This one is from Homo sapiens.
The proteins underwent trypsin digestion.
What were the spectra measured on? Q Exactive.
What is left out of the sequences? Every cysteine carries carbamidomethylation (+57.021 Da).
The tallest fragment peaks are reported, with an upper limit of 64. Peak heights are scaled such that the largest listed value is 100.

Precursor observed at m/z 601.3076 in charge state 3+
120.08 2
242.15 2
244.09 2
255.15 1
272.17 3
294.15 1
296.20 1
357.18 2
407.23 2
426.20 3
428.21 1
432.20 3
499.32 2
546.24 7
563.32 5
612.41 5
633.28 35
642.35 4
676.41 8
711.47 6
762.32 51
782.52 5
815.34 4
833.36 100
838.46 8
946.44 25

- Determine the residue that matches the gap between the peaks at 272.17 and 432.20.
  Observed 160.03, residue mass 160.03, matched to cysteine (C) with carbamidomethylation.

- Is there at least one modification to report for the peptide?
  None.

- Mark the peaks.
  {"272.17": "y2 +PR", "432.20": "y3 +C", "546.24": "y4 +N", "633.28": "y5 +S", "762.32": "y6 +E", "833.36": "y7 +A", "946.44": "y8 +I", "642.35": "b6", "255.15": "y2-17", "815.34": "y7-18", "296.20": "b3-18", "838.46": "b8-18"}

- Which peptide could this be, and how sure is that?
  LSIVNDLTIAESNCPR - confident